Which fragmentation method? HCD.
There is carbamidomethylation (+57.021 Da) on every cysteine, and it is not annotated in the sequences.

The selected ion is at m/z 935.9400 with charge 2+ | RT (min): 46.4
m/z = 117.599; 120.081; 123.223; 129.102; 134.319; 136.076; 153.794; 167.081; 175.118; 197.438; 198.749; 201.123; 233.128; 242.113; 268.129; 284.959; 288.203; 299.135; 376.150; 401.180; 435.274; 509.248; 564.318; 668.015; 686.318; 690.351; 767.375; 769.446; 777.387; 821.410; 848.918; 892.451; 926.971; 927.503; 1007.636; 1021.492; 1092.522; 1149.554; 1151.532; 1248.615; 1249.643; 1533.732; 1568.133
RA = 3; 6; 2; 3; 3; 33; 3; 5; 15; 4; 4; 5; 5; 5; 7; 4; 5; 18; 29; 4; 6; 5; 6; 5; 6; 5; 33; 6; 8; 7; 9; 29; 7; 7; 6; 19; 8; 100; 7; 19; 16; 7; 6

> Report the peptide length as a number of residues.
The peptide has 17 residues.

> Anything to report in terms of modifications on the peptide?
No modification to report.

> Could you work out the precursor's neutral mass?
1869.865 Da. Working: subtract the proton mass 1.00728 from the m/z, then multiply by 2.

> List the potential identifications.
SSYPSTVGAEAQEEFLR
ID confidence: strong, 90%
Not ruled out: n/a

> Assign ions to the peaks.
120.081 immonium F; 136.076 immonium Y; 175.118 y1; 201.123 int(TV); 288.203 y2; 435.274 y3; 564.318 y4; 767.375 y14^2; 821.410 y6; 848.918 y15^2; 892.451 y7; 1021.492 y8; 1092.522 y9; 1149.554 y10; 1248.615 y11; 1533.732 y14

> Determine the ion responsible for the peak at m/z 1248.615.
m/z: 1248.615 | Ion: y11 | Description: the last 11 residues (VGAEAQEEFLR), charge 1+

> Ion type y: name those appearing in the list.
y1, y2, y3, y4, y6, y7, y8, y9, y10, y11, y14 and y15.

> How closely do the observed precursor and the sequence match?
theoretical_mz=935.9445; error=-4.8 ppm.